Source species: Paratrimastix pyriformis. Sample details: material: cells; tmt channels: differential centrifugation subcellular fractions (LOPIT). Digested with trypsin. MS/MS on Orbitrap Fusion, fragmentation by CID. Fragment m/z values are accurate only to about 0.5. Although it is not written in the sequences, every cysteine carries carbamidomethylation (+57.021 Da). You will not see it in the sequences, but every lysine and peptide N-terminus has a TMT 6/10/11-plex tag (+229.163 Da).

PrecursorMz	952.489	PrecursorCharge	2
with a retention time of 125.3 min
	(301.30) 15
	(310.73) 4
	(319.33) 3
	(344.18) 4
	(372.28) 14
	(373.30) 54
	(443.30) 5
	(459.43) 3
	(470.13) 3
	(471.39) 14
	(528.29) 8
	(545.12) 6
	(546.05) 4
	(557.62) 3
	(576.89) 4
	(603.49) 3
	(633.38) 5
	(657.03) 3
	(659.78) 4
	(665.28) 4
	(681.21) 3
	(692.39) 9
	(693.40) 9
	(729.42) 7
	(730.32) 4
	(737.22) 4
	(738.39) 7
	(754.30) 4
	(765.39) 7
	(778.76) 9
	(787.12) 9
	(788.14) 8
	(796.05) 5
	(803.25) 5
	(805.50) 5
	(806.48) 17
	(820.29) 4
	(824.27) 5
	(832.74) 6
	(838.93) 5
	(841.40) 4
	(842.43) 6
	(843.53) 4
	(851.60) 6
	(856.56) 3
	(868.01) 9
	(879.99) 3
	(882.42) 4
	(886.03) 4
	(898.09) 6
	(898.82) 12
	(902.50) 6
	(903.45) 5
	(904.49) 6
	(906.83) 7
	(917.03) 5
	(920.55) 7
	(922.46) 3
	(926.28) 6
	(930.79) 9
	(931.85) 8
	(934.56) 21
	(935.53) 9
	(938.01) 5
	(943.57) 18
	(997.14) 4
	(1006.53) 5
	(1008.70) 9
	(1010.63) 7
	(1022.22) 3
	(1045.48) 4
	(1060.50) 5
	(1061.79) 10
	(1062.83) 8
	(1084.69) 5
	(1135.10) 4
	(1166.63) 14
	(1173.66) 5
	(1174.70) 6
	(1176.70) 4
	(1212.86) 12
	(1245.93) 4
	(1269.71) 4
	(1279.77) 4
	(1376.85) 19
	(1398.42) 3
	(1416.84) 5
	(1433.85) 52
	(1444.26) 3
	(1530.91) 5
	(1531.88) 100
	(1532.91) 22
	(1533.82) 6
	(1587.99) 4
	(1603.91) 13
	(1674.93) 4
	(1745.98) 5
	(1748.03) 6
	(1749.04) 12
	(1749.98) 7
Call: AAVGPICWQGFDPTR
Match confidence: near certain
Modifications: only the fixed ones
Chemical formula: C83[13C]4H131N22[15N]O23S
Theoretical neutral mass: 1902.9613 Da
Intensity explained: 43%
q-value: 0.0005
Protein match: Ribosome-binding protein 1 (PAPYR_9433, A0ABQ8UE16)
Position in protein: 1638-1652
Taxon: Paratrimastix pyriformis
Measured neutral mass: 1902.963 Da
Order not fixed by the main ion series: F11-D12, P13-R15
Peak labels: 301.30 b1; 372.28 b2; 373.30 y3; 443.30 a3; 471.39 b3; 692.39 y6; 898.82 b7; 943.57 p-H2O++; 1006.53 y8; 1084.69 b8; 1166.63 y9; 1212.86 b9; 1269.71 b10; 1279.77 y10; 1376.85 y11; 1433.85 y12; 1531.88 b12; 1603.91 y14